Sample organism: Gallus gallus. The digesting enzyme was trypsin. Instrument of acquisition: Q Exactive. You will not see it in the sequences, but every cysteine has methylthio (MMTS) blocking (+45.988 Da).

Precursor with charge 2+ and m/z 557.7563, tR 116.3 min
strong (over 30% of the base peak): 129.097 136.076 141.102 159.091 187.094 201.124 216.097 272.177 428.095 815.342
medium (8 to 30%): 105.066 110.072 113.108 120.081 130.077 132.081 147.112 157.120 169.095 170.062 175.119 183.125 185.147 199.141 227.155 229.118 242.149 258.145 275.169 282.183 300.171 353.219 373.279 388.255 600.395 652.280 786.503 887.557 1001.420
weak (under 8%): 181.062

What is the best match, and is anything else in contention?
LWYCDLQK
Chance of being right: 0.99
Other candidates: none close

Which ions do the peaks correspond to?
mz,ion
147.112,y(1)
275.169,y(2)
388.255,y(3)
652.280,y(5)
815.342,y(6)
1001.420,y(7)
300.171,b(2)
258.145,y(2)-NH3
272.177,a(2)
428.095,internal YCD
136.076,imm. Y
159.091,imm. W

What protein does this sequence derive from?
Prolyl endopeptidase (PREP, A0A8V0YJW4), residues 313 to 320 (other genes whose proteins hold it: 1).

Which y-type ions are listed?
y1, y2, y3, y5, y6 and y7.

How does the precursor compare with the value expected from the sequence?
The expected m/z is 557.7566, making the error -0.6 ppm.

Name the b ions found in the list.
b2.